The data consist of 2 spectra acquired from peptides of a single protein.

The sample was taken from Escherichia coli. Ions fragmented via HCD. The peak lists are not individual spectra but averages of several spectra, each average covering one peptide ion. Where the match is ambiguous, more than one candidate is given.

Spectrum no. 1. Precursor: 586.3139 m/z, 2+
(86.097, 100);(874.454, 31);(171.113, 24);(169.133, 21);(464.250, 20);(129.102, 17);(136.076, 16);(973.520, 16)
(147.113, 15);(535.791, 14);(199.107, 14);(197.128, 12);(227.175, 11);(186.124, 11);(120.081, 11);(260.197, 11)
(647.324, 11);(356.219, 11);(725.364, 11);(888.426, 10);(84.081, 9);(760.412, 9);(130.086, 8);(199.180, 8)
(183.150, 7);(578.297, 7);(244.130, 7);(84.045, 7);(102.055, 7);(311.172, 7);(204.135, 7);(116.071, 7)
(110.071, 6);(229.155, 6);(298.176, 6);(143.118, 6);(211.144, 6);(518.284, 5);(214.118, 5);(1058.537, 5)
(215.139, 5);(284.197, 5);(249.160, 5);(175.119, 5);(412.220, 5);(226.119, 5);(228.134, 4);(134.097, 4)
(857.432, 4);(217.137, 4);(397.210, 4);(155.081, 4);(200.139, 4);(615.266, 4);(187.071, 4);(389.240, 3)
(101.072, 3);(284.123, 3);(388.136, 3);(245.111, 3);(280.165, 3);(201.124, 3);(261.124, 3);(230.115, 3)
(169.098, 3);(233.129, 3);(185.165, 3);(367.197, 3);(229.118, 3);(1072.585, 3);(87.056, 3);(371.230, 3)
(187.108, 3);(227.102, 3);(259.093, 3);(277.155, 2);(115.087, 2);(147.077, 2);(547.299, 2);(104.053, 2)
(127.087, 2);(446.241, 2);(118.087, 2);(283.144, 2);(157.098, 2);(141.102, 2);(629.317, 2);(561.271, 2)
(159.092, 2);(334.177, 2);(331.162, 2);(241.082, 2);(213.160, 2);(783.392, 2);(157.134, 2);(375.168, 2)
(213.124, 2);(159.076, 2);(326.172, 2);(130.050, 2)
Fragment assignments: 147.113 y1+ | 260.197 y2+ | 389.240 y3+ | 518.284 y4+ | 647.324 y5+ | 760.412 y6+ | 874.454 y7+ | 973.520 y8+ | 535.791 y9++ | 199.107 b2+ | 298.176 b3+ | 412.220 b4+ | 783.392 b7+ | 129.102 y1-H2O+ | 130.086 y1-NH3+ | 371.230 y3-H2O+ | 629.317 y5-H2O+ | 857.432 y7-NH3+ | 280.165 b3-H2O+ | 171.113 a2+ | 169.133 int PV-CO | 186.124 int VN-CO | 197.128 int PV | 200.139 int NI-CO | 214.118 int VN | 228.134 int NI | 241.082 int EE-H2O | 259.093 int EE | 311.172 int PVN | 388.136 int EEE | 84.045 immonium E-H2O | 84.081 immonium K-NH3 | 86.097 immonium L/I | 87.056 immonium N | 102.055 immonium E
Hits:
1. TPVNIEEELK | 99%

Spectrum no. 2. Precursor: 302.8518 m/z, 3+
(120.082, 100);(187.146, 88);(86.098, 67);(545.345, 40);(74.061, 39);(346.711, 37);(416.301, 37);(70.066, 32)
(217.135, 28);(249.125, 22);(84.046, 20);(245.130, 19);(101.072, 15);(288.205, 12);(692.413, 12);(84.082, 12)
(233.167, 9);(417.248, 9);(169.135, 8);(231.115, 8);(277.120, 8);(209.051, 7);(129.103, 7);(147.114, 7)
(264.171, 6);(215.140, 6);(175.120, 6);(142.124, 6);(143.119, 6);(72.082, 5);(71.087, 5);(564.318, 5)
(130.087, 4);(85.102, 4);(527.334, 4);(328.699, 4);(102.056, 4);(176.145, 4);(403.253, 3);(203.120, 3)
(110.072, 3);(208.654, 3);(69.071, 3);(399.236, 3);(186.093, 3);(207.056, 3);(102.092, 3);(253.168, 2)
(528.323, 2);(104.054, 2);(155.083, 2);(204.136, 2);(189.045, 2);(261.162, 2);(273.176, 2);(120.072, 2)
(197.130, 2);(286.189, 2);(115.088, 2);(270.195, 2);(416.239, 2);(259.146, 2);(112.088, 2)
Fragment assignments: 147.114 y1+ | 74.061 y1++ | 416.301 y3+ | 208.654 y3++ | 545.345 y4+ | 273.176 y4++ | 692.413 y5+ | 346.711 y5++ | 403.253 y6++ | 215.140 b2+ | 129.103 y1-H2O+ | 130.087 y1-NH3+ | 286.189 y2-NH3+ | 527.334 y4-H2O+ | 528.323 y4-NH3+ | 264.171 y4-H2O++ | 197.130 b2-H2O+ | 187.146 a2+ | 233.167 int IF-CO | 249.125 int FE-CO | 261.162 int IF | 270.195 int LR | 277.120 int FE | 399.236 int ELR | 84.046 immonium E-H2O | 84.082 immonium K-NH3 | 86.098 immonium L/I | 102.056 immonium E | 112.088 immonium R-NH3 | 120.082 immonium F
Hits:
1. TIFELRK | 99%

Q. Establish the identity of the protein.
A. DNA gyrase subunit A (gyrA, P0AES4).

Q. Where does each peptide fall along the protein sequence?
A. TPVNIEEELK (9-18), TIFELRK (366-372).

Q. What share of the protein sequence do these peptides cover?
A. 17 of 875 amino acid residues (2%).